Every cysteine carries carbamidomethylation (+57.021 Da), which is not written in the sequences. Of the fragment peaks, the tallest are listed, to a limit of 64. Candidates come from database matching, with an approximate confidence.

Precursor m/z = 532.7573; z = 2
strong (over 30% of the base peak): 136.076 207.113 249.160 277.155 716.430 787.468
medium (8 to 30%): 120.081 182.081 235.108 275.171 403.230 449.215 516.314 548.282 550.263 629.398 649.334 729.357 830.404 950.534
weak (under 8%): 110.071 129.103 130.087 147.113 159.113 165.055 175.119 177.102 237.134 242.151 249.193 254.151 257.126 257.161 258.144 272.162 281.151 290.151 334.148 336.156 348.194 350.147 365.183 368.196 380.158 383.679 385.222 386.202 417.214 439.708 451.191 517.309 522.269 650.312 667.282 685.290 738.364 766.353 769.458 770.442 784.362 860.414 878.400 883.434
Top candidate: KQEM(ox)EQQK (90%)
Mods: oxidation on M4
Matched intensity: 8%
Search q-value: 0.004
Source protein: Protein PTHB1 (Bbs9, Q811G0)
Taxon: Mus musculus
Neutral mass: 1063.500 Da
Stretches of unproven order: K1-Q2, M4-E5
Ion assignments: y2 = 275.171 | y3 = 403.230 | b3 = 386.202 | y3-H2O = 385.222 | y2-NH3 = 258.144 | y1-H2O = 129.103 | y1 = 147.113 | b7-NH3²⁺ = 451.191 | b2 = 257.161 | y1-NH3 = 130.087 | b3-H2O = 368.196

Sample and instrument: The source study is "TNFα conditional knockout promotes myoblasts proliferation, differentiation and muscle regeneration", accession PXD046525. The biological source of the sample is Mus musculus. The sample: material: primary myoblasts; genotype: floxed control (Tnf flox); time: 2 days differentiation; extract: cytoplasmic protein fraction. Protein cleavage by trypsin. Fragmentation was carried out by HCD, with Orbitrap Exploris 480 as the instrument.